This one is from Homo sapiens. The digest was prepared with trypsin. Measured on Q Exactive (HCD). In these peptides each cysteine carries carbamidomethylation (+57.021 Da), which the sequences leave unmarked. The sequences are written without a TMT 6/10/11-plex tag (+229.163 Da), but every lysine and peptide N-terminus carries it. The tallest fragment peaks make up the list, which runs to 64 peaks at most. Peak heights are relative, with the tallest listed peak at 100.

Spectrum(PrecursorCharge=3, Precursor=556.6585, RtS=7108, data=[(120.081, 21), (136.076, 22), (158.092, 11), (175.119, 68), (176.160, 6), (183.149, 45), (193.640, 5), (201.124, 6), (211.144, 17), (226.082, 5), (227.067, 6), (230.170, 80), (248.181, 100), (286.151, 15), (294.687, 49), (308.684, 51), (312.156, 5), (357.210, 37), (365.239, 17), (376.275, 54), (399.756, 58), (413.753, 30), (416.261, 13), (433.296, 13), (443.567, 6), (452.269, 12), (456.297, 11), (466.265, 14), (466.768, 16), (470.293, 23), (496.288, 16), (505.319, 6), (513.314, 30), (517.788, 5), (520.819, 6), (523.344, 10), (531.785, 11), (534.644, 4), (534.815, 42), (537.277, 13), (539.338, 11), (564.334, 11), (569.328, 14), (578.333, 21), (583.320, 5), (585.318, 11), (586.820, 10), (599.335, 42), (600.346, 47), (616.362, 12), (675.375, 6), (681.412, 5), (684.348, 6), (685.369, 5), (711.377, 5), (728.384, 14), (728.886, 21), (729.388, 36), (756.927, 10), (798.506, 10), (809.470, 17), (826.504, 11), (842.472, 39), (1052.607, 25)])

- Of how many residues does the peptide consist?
  It has 12 residues.

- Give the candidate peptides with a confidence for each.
  RTEPILESPLQR
Estimated confidence: 0.99

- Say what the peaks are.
  y1 175.119
y3 416.261
y4 513.314
y5 600.346
y6 729.388
y7 842.472
y9 1052.607
b1 2+ 193.640
b3 616.362
b3 2+ 308.684
b4 2+ 357.210
b5 826.504
b5 2+ 413.753
b6 2+ 470.293
b7 2+ 534.815
b8 2+ 578.333
y1-NH3 158.092
y2-NH3 286.151
y4-NH3 496.288
y5-NH3 583.320
y6-H2O 711.377
b3-NH3 599.335
b5-NH3 809.470
b8-H2O 2+ 569.328
a5 798.506
PI-CO internal 183.149
PI internal 211.144
tag ion 230.170

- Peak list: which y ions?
  y1, y3, y4, y5, y6, y7 and y9.

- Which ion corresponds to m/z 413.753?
  For m/z 413.753, the assignment is b5 2+: the first 5 residues (RTEPI), charge 2+.